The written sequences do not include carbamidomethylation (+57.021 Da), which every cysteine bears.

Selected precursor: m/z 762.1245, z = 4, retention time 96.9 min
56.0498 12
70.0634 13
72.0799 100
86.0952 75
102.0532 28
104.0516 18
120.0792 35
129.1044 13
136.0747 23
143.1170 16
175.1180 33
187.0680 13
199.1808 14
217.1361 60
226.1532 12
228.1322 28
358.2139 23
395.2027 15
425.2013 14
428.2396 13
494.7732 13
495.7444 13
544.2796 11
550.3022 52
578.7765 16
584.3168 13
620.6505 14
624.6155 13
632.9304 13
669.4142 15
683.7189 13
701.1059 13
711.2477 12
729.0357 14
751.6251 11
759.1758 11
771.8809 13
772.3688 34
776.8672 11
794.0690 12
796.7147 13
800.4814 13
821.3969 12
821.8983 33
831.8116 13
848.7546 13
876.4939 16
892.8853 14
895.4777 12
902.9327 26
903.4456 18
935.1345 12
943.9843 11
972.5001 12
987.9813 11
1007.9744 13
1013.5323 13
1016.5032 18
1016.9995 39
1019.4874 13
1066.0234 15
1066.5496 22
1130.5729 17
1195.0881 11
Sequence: MILDAIEQVGGIYVVTADHGNAEDMVKR at M+1
Assignment confidence: weak
Lower-ranked matches: MILDAIEQ(deam)VGGIYVVTADHGNAEDMVKR (weak)
A deamidated peptide is hard to tell from a heavier isotope of the unmodified one.
Precursor neutral mass: 3044.469 Da (M+1 peak)
What each peak is, assuming the first: 72.0799 [imm. V] | 86.0952 [imm. L/I] | 102.0532 [imm. E] | 104.0516 [imm. M] | 136.0747 [imm. Y] | 175.1180 [y1] | 217.1361 [a2] | 228.1322 [internal QV] | 358.2139 [b3] | 544.2796 [b5] | 578.7765 [y10²⁺] | 771.8809 [y14²⁺] | 796.7147 [y22³⁺] | 821.3969 [y15²⁺] | 821.8983 [y15²⁺+i] | 902.9327 [y16²⁺] | 987.9813 [y18²⁺] | 1007.9744 [y19-NH3²⁺] | 1013.5323 [b9] | 1016.5032 [y19²⁺] | 1016.9995 [y19²⁺+i] | 1019.4874 [y9] | 1066.0234 [y20²⁺]

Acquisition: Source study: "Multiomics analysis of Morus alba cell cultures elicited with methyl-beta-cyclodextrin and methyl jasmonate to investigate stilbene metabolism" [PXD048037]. Sample species: Morus alba. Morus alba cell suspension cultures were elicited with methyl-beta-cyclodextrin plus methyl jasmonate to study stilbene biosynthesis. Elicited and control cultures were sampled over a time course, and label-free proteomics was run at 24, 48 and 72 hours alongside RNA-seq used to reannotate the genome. Recorded for this sample: material: suspension culture cells; extract: total protein, phenol extraction, tryptic digest. The enzyme used for digestion was trypsin. Instrument = 6550 iFunnel Q-TOF LC/MS; fragmentation = CID.